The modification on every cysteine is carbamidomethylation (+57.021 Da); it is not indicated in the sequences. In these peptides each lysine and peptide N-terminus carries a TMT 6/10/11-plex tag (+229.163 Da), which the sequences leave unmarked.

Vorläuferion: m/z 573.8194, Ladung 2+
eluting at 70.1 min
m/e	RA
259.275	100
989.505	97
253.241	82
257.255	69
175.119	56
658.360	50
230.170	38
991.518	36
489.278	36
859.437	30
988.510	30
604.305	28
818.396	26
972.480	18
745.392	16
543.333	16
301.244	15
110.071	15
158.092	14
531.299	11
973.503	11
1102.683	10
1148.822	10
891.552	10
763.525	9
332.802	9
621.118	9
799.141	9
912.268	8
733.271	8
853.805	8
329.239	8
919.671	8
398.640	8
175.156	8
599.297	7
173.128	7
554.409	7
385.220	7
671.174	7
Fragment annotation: 175.119 y1 | 489.278 y4 | 604.305 y5 | 818.396 y7 | 329.239 b1 | 543.333 b3 | 658.360 b4 | 745.392 b5 | 859.437 b6 | 158.092 y1-NH3 | 385.220 y3-NH3 | 301.244 a1 | 230.170 whole tag
Proposed sequence: VVDDSNLR, confident, 99%
Modifications: only the fixed ones
Chemical formula: C45[13C]4H84N13[15N]O17
Theoretical neutral mass: 1145.6243 Da
Precursor error: -0.1 ppm
Cleavages seen: 6 of 7
Stretches of unproven order: V2-D3

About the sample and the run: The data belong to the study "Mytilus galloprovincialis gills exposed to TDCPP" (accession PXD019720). Origin (species): Mytilus galloprovincialis. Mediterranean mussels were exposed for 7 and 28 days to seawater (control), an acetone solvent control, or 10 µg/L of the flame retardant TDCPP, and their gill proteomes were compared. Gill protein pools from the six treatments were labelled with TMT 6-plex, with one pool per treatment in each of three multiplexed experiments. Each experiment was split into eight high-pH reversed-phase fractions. The sample: run type: fraction series; material: gills; mixed conditions: control, solvent control (acetone) and TDCPP 10 µg/L at 7 and 28 days; extract: high pH reversed-phase peptide fraction; fraction: fraction 1. Enzyme: trypsin. Instrument: LTQ Orbitrap Elite.